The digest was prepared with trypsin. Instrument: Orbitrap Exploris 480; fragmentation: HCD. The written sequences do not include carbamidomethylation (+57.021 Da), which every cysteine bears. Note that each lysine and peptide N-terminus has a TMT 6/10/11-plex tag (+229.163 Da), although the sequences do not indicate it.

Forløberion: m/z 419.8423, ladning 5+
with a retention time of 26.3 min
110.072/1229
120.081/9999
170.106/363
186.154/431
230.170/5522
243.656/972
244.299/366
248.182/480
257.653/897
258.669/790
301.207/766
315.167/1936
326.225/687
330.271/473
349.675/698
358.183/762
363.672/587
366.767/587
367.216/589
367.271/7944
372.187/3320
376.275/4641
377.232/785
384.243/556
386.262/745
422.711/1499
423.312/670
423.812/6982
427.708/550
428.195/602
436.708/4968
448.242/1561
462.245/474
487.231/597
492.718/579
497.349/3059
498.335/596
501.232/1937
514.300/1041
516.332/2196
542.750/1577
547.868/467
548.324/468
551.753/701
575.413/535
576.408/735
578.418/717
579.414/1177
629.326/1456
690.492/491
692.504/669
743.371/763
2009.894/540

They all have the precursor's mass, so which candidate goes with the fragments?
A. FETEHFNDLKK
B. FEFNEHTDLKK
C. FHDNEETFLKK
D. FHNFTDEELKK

C, FHDNEETFLKK.

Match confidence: secure
Annotated peaks: immonium F (120.08), y2++ (367.27), y3++ (423.81), whole tag (230.17), b5++ (436.71), y1 (376.28), b4++ (372.19), y4++ (497.35), b6++ (501.23), b3++ (315.17), b7-H2O++ (542.75), b3 (629.33), immonium H (110.07), b2 (514.30), b2++ (257.65), b1 (377.23), b4 (743.37), b7++ (551.75), b5-NH3++ (428.20), b4-NH3++ (363.67), b6-NH3++ (492.72), b5-H2O++ (427.71), y5++ (547.87)